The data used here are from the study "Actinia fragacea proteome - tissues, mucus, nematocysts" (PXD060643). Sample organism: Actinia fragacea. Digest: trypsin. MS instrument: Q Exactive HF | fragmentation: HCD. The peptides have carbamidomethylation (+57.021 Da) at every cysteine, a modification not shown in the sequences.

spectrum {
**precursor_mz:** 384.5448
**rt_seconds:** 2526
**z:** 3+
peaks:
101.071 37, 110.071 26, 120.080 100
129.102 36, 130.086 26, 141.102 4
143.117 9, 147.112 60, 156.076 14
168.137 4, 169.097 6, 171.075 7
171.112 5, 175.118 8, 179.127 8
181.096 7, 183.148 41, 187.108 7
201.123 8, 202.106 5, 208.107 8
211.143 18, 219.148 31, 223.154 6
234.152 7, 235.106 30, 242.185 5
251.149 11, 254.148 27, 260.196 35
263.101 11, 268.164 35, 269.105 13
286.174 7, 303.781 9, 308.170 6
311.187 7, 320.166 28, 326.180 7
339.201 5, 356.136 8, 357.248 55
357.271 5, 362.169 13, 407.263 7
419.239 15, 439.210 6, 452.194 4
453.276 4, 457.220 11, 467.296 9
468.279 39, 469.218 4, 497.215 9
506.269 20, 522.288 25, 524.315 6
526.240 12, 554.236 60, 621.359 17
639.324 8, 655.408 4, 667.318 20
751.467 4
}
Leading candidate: N(deam)MHLGIQPLK (prob. 0.98)
Monoisotopic mass: 1150.6169 Da
Share of listed intensity explained: 46%
Backbone bonds with an ion: 7 of 9
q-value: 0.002
Protein: beta-N-acetylhexosaminidase (LOC116300351, A0A6P8IF06)
Precursor neutral mass: 1150.613 Da
Residues whose order the peaks leave open: N1-M2, H3-L4
Fragment assignments: 147.112: y1 | 260.196: y2 | 357.248: y3 | 179.127: y3++ | 655.408: y6 | 453.276: y8++ | 497.215: b4 | 554.236: b5 | 667.318: b6 | 129.102: y1-H2O | 130.086: y1-NH3 | 242.185: y2-H2O | 467.296: y4-H2O | 468.279: y4-NH3 | 751.467: y7-NH3 | 269.105: b5-NH3++ | 356.136: a3 | 469.218: a4 | 526.240: a5 | 639.324: a6 | 308.170: int HLG | 339.201: int IQP | 439.210: int MHLG | 101.071: imm(Q) | 110.071: imm(H)